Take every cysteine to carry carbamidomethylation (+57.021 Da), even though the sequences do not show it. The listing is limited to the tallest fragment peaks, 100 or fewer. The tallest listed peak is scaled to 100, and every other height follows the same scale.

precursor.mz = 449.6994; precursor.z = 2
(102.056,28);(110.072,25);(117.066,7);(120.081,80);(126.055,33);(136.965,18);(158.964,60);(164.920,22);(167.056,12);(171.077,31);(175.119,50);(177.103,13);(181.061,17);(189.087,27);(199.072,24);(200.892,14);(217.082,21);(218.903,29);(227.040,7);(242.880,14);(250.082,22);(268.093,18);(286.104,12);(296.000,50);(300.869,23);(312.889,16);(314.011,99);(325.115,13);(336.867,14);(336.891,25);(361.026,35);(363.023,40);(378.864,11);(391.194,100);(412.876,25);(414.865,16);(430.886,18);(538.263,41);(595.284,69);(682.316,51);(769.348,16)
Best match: ESSGFSQ(deam)R - secure
Mods: deamidation on Q7; Elemental formula: C36H55N11O16; Mass error: +1.6 ppm; Matched intensity: 42%; Backbone bonds with an ion: 6 of 7; Protein match: EF-hand domain-containing protein (ENSRNOG00000064486, A0A8I6GH90); Protein's organism: Rattus norvegicus
Fragment annotation: a1+ (102.056) | immonium F (120.081) | y1+ (175.119) | a2+ (189.087) | b2-H2O+ (199.072) | b2+ (217.082) | b3-H2O+ (286.104) | y3+ (391.194) | y4+ (538.263) | y5+ (595.284) | y6+ (682.316) | y7+ (769.348)

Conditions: In terms of species, the sample is from Rattus norvegicus. Sample conditions: method: nanoLC-MS/MS, data-dependent acquisition, label-free. Protein cleavage by trypsin.